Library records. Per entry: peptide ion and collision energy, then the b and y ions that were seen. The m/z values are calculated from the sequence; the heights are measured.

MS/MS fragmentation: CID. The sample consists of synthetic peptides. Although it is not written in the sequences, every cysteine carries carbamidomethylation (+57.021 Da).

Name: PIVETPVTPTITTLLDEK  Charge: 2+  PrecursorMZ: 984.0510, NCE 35
310.2125  3% = b3 | 391.1823  2% = y3 | 439.2551  7% = b4 | 504.2664  3% = y4 | 540.3028  25% = b5 | 616.3427  1% = y11++
617.3505  2% = y5 | 637.3555  1% = b6 | 714.4033  7% = y13++ | 718.3981  4% = y6 | 736.4240  6% = b7 | 764.9271  7% = y14++
819.4458  13% = y7 | 829.4484  1% = y15++ | 837.4716  13% = b8 | 878.9826  3% = y16++ | 932.5299  1% = y8 | 935.5246  2% = y17++
1033.5775  1% = y9 | 1130.6304  30% = y10 | 1148.6561  2% = b11 | 1231.6780  16% = y11 | 1249.7039  1% = b12 | 1330.7465  4% = y12
1427.7992  100% = y13 | 1463.8356  2% = b14 | 1528.8469  15% = y14 | 1576.9197  2% = b15 | 1657.8894  7% = y15 | 1691.9465  2% = b16
1756.9579  2% = y16

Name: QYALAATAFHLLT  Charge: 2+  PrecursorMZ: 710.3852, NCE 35
292.1292  3% = b2 | 346.2336  4% = y3 | 363.1663  6% = b3 | 476.2504  5% = b4 | 483.2926  5% = y4 | 529.3057  8% = y10++
537.7720  5% = b10++ | 547.2875  6% = b5 | 594.3140  69% = b11++ | 618.3246  5% = b6 | 630.3610  11% = y5 | 646.3559  2% = y12++
650.8561  100% = b12++ | 701.3981  50% = y6 | 719.3723  1% = b7 | 790.4094  5% = b8 | 802.4457  15% = y7 | 873.4828  23% = y8
937.4778  3% = b9 | 944.5200  20% = y9 | 1057.6040  13% = y10 | 1074.5367  4% = b10 | 1128.6411  9% = y11 | 1187.6207  8% = b11
1300.7048  2% = b12

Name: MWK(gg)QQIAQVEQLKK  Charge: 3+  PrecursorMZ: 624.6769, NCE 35
275.2078  3% = y2 | 318.1271  15% = b2 | 344.6654  2% = b4++ | 372.7343  3% = y6++ | 388.2918  4% = y3 | 408.6947  2% = b5++
436.7636  4% = y7++ | 465.2367  4% = b6++ | 472.2822  15% = y8++ | 500.7553  4% = b7++ | 516.3504  6% = y4 | 528.8242  9% = y9++
560.2650  22% = b3 | 564.7845  6% = b8++ | 592.8535  11% = y10++ | 614.3188  5% = b9++ | 645.3930  20% = y5 | 656.8828  24% = y11++
678.8401  1% = b10++ | 688.3235  3% = b4 | 742.8694  3% = b11++ | 744.4614  23% = y6 | 777.9517  100% = y12++ | 799.4114  8% = b12++
816.3821  8% = b5 | 863.4589  6% = b13++ | 870.9914  59% = y13++ | 872.5200  28% = y7 | 929.4662  7% = b6 | 943.5571  24% = y8
1000.5033  3% = b7 | 1056.6411  3% = y9 | 1184.6997  1% = y10

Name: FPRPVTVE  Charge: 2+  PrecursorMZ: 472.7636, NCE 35
148.0604  33% = y1 | 245.1284  2% = b2 | 247.1288  30% = y2 | 348.1765  6% = y3 | 349.7029  7% = b6++ | 399.2294  43% = y7++
401.2296  8% = b3 | 447.2449  1% = y4 | 544.2977  7% = y5 | 597.3508  23% = b5 | 698.3984  58% = b6 | 700.3988  8% = y6
797.4516  100% = y7

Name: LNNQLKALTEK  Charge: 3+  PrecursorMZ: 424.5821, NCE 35
147.1128  5% = y1 | 189.1052  2% = y3++ | 228.1343  15% = b2 | 245.6472  6% = y4++ | 276.1554  14% = y2 | 281.1658  5% = y5++
342.1772  16% = b3 | 345.2133  4% = y6++ | 356.2110  79% = b6++ | 377.2031  100% = y3 | 391.7296  20% = b7++ | 401.7553  17% = y7++
448.2716  16% = b8++ | 465.7846  4% = y8++ | 470.2358  18% = b4 | 490.2871  70% = y4 | 498.7955  11% = b9++ | 522.8060  35% = y9++
561.3243  97% = y5 | 563.3168  10% = b10++ | 579.8275  59% = y10++ | 583.3198  4% = b5 | 711.4148  4% = b6 | 782.4519  8% = b7

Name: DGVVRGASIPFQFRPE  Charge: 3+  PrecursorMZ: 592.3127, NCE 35
245.1132  7% = y2 | 272.1241  1% = b3 | 338.6743  2% = y5++ | 371.1925  2% = b4 | 371.6957  1% = b8++ | 401.2143  5% = y3
428.2378  7% = b9++ | 460.7349  100% = y7++ | 476.7642  6% = b10++ | 517.2769  5% = y8++ | 527.2936  3% = b5 | 548.2827  15% = y4
550.2984  7% = b11++ | 560.7929  3% = y9++ | 584.3151  2% = b6 | 614.3276  6% = b12++ | 655.3522  3% = b7 | 676.3413  11% = y5
687.8619  4% = b13++ | 702.8727  6% = y12++ | 742.3842  6% = b8 | 752.4070  9% = y13++ | 765.9124  42% = b14++ | 814.4388  5% = b15++
823.4097  7% = y6 | 830.4519  1% = y15++ | 855.4683  56% = b9 | 920.4625  25% = y7

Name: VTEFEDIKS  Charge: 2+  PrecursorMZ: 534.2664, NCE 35
201.1234  31% = b2 | 234.1448  22% = y2 | 296.1529  2% = y5++ | 330.1660  18% = b3 | 347.2289  25% = y3 | 369.6871  3% = y6++
434.2083  15% = y7++ | 462.2558  13% = y4 | 477.2344  12% = b4 | 481.7451  31% = b8++ | 484.7322  10% = y8++ | 591.2985  14% = y5
606.2770  11% = b5 | 721.3039  24% = b6 | 738.3668  42% = y6 | 834.3880  55% = b7 | 867.4094  100% = y7 | 962.4829  9% = b8
968.4571  19% = y8

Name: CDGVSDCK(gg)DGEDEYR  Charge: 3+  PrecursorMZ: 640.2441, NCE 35
276.0649  10% = b2 | 333.0863  16% = b3 | 338.1823  15% = y2 | 432.1548  15% = b4 | 467.2249  9% = y3 | 518.6948  6% = b8++
519.1868  4% = b5 | 563.2440  6% = y8++ | 576.2083  11% = b9++ | 582.2518  20% = y4 | 634.2137  2% = b6 | 643.2593  3% = y9++
669.2403  2% = b11++ | 700.7728  14% = y10++ | 711.2944  6% = y5 | 726.7537  4% = b12++ | 744.2888  100% = y11++ | 768.3159  27% = y6
791.2750  4% = b13++ | 794.2444  11% = b7 | 822.3337  37% = y13++ | 879.8472  8% = y14++ | 883.3428  22% = y7 | 1036.3822  1% = b8
1125.4807  1% = y8 | 1151.4092  1% = b9

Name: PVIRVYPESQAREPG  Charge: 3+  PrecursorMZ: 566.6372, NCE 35
173.0921  8% = y2 | 197.1284  8% = b2 | 233.6604  4% = b4++ | 283.1947  3% = b5++ | 329.1694  3% = y6++ | 364.7263  24% = b6++
372.6854  12% = y7++ | 413.2527  14% = b7++ | 458.2358  17% = y4 | 466.3136  9% = b4 | 477.7740  29% = b8++ | 485.7331  32% = y9++
521.2900  21% = b9++ | 529.2729  62% = y5 | 585.3193  13% = b10++ | 616.7990  1% = y11++ | 620.8379  13% = b11++ | 657.3315  15% = y6
694.8495  4% = y12++ | 698.8884  9% = b12++ | 728.4454  46% = b6 | 744.3635  31% = y7 | 751.3915  78% = y13++ | 763.4097  100% = b13++
800.9257  15% = y14++ | 873.4061  5% = y8 | 954.5407  15% = b8 | 970.4589  10% = y9 | 1041.5728  3% = b9

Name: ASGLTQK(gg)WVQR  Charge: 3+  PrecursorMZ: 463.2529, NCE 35
159.0764  8% = b2 | 175.1190  3% = y1 | 201.6266  2% = y3++ | 216.0979  2% = b3 | 294.6663  5% = y4++ | 303.1775  14% = y2
329.1819  5% = b4 | 400.7167  6% = b7++ | 402.2459  26% = y3 | 415.7352  14% = y5++ | 430.2296  3% = b5 | 479.7645  12% = y6++
493.7563  10% = b8++ | 530.2883  30% = y7++ | 543.2905  7% = b9++ | 558.2882  6% = b6 | 586.8304  8% = y8++ | 588.3253  24% = y4
607.3198  4% = b10++ | 615.3411  100% = y9++ | 658.8571  19% = y10++ | 800.4261  2% = b7 | 830.4631  1% = y5

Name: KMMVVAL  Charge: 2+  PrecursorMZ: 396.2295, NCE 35
132.1019  24% = y1 | 203.1390  35% = y2 | 245.6295  2% = b4++ | 260.1427  3% = b2 | 302.2074  11% = y3 | 330.6822  16% = b6++
391.1832  9% = b3 | 401.2758  2% = y4 | 490.2516  17% = b4 | 532.3163  4% = y5 | 589.3200  66% = b5 | 660.3572  100% = b6